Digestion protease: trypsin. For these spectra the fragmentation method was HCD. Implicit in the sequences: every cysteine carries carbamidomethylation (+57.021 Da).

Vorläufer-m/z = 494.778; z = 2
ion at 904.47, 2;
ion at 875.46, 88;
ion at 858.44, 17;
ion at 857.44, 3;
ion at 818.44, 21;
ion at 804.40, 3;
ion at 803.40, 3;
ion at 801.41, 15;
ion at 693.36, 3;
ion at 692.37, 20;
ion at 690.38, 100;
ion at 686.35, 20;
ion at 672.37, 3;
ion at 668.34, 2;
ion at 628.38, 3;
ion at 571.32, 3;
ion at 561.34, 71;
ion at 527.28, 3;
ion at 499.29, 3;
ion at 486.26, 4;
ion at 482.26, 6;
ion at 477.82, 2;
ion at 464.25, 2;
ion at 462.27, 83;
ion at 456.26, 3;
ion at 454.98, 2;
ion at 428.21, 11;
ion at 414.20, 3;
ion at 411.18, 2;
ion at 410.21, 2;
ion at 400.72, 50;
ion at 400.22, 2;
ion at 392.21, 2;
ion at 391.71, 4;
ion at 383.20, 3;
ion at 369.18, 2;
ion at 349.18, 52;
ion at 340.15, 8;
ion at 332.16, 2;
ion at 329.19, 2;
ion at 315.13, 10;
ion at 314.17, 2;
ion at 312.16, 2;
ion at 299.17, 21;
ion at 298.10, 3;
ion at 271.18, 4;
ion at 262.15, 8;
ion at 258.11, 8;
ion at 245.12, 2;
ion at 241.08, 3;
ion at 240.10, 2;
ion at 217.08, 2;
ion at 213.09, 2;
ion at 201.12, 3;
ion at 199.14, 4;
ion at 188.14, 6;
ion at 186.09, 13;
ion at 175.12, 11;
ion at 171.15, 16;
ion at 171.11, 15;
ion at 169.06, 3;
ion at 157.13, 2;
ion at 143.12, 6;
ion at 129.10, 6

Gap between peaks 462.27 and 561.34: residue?
It works out to 99.07, which fits valine (V) (residue mass 99.07).

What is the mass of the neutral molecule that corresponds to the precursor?
987.541 Da, i.e. (m/z − 1.00728) × 2.

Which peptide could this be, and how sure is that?
LGQEVLSSR
Confidence in the match: 99%

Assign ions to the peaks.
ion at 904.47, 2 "?";
ion at 875.46, 88 "y8";
ion at 858.44, 17 "y8-NH3";
ion at 857.44, 3 "?";
ion at 818.44, 21 "y7";
ion at 804.40, 3 "?";
ion at 803.40, 3 "?";
ion at 801.41, 15 "y7-NH3";
ion at 693.36, 3 "?";
ion at 692.37, 20 "?";
ion at 690.38, 100 "y6";
ion at 686.35, 20 "?";
ion at 672.37, 3 "y6-H2O";
ion at 668.34, 2 "?";
ion at 628.38, 3 "?";
ion at 571.32, 3 "?";
ion at 561.34, 71 "y5";
ion at 527.28, 3 "b5";
ion at 499.29, 3 "a5";
ion at 486.26, 4 "parent-NH3^2";
ion at 482.26, 6 "?";
ion at 477.82, 2 "?";
ion at 464.25, 2 "?";
ion at 462.27, 83 "y4";
ion at 456.26, 3 "?";
ion at 454.98, 2 "?";
ion at 428.21, 11 "b4";
ion at 414.20, 3 "GQEV internal";
ion at 411.18, 2 "?";
ion at 410.21, 2 "b4-H2O";
ion at 400.72, 50 "y7-H2O^2";
ion at 400.22, 2 "a4";
ion at 392.21, 2 "?";
ion at 391.71, 4 "?";
ion at 383.20, 3 "?";
ion at 369.18, 2 "?";
ion at 349.18, 52 "y3";
ion at 340.15, 8 "?";
ion at 332.16, 2 "y3-NH3";
ion at 329.19, 2 "?";
ion at 315.13, 10 "GQE internal";
ion at 314.17, 2 "?";
ion at 312.16, 2 "?";
ion at 299.17, 21 "b3";
ion at 298.10, 3 "?";
ion at 271.18, 4 "a3";
ion at 262.15, 8 "y2";
ion at 258.11, 8 "QE internal";
ion at 245.12, 2 "y2-NH3";
ion at 241.08, 3 "?";
ion at 240.10, 2 "QE-H2O internal";
ion at 217.08, 2 "?";
ion at 213.09, 2 "?";
ion at 201.12, 3 "LS internal";
ion at 199.14, 4 "?";
ion at 188.14, 6 "?";
ion at 186.09, 13 "GQ internal";
ion at 175.12, 11 "y1";
ion at 171.15, 16 "?";
ion at 171.11, 15 "b2";
ion at 169.06, 3 "?";
ion at 157.13, 2 "?";
ion at 143.12, 6 "a2";
ion at 129.10, 6 "?"